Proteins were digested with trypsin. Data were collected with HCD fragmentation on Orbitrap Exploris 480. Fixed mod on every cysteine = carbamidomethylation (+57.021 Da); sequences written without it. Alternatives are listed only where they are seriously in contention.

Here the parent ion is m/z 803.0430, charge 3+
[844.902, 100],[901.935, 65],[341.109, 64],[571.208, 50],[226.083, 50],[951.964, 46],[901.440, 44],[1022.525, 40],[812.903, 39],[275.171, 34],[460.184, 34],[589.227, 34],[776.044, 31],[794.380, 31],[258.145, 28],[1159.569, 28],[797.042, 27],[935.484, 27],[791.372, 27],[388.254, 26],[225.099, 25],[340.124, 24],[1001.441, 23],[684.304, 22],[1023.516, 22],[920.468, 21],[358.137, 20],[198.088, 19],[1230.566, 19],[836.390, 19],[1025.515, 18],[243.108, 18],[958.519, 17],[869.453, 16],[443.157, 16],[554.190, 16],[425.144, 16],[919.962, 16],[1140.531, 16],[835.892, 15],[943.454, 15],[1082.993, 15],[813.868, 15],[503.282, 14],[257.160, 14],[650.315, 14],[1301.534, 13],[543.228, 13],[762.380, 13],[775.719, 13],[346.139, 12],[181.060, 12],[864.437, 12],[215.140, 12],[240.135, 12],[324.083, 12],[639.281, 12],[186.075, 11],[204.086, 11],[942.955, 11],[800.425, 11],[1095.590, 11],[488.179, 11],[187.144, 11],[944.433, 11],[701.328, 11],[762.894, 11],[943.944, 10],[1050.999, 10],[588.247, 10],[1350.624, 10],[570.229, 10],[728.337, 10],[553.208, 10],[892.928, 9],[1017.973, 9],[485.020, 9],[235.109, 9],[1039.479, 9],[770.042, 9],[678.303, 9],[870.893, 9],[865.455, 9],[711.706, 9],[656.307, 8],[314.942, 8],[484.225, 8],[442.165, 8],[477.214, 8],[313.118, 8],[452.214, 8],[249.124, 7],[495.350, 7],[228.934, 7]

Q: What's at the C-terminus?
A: K (lysine).

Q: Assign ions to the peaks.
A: 275.171 (y2 +QK); 388.254 (y3 +I); 503.282 (y4 +D); 650.315 (y5 +M[Oxidation]); 864.437 (y7 +TI); 935.484 (y8 +A); 1022.525 (y9 +S); 1159.569 (y10 +H); 794.380 (y14^2); 844.902 (y15^2 +T); 901.440 (y16^2 +I); 951.964 (y17^2 +T); 1025.515 (y18^2 +F); 1082.993 (y19^2 +D); 243.108 (b2 +QN); 358.137 (b3 +D); 257.160 (y2-H2O); 258.145 (y2-NH3); 958.519 (y9-CH4SO); 728.337 (y13-H2O^2); 762.380 (y14-CH4SO^2); 812.903 (y15-CH4SO^2); 835.892 (y15-H2O^2); 836.390 (y15-NH3^2); 892.928 (y16-NH3^2); 919.962 (y17-CH4SO^2); 942.955 (y17-H2O^2); 943.454 (y17-NH3^2); 225.099 (b2-H2O); 226.083 (b2-NH3); 340.124 (b3-H2O); 341.109 (b3-NH3); 488.179 (b4-NH3); 588.247 (b5-H2O); 589.227 (b5-NH3); 701.328 (b6-H2O); 684.304 (b12-H2O^2); 813.868 (b15-H2O^2); 870.893 (b16-NH3^2); 1001.441 (b18-H2O^2); 797.042 (precursor-H2O^3); 187.144 (TI-CO internal); 215.140 (TI internal); 249.124 (FT internal); 901.935 (y16^2 iso1); 920.468 (y17-CH4SO^2 iso1)

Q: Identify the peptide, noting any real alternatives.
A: QNDFTITNENAHSATIM[Oxidation]DIQK [0.99]

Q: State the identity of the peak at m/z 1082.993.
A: The peak at m/z 1082.993 comes from y19^2, that is, the last 19 residues (DFTITNENAHSATIMDIQK), charge 2+.

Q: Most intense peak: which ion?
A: mz=844.902; ion=y15^2; description=the last 15 residues (TNENAHSATIMDIQK), charge 2+

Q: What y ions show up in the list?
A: y2, y3, y4, y5, y7, y8, y9, y10, y14, y15, y16, y17, y18 and y19.